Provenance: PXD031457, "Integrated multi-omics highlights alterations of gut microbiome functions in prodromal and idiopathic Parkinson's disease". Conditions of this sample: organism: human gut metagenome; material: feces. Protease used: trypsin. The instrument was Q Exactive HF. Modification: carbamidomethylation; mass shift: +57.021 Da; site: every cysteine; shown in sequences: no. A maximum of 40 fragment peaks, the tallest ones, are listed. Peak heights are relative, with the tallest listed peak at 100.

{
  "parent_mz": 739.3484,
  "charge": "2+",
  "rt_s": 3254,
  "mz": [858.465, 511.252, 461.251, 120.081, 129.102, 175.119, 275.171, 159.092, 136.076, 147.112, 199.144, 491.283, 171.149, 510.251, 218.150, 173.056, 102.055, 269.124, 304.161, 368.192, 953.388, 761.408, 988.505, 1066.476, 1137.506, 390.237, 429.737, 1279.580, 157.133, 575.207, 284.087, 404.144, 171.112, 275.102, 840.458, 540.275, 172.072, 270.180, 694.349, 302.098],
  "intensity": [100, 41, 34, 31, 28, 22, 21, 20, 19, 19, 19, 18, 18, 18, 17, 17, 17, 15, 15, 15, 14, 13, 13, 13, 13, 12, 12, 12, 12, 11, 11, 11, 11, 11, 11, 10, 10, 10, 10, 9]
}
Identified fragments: 147.112 (y1 +K), 218.150 (y2 +A), 390.237 (y4 +AT), 491.283 (y5 +T), 761.408 (y8 +GNV), 858.465 (y9 +P), 429.737 (y9^2+), 173.056 (b2 +DG), 302.098 (b3 +E), 129.102 (y1-H2O), 840.458 (y9-H2O), 988.505 (y10-NH3), 284.087 (b3-H2O), 269.124 (internal PGN), 368.192 (internal PGNV), 540.275 (internal PGNVTA), 102.055 (immonium E), 120.081 (immonium F)
First choice: DGENGFPGNVTATAK (prob. 0.99)
Modifications: none
Chemical formula: C62H96N18O24
Monoisotopic mass: 1476.6845 Da
Precursor error: -1.5 ppm
Matched intensity: 50%
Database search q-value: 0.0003
Precursor neutral mass: 1476.682 Da
Residues whose order the peaks leave open: D1-G2, N4-F6, G8-V10, A12-T13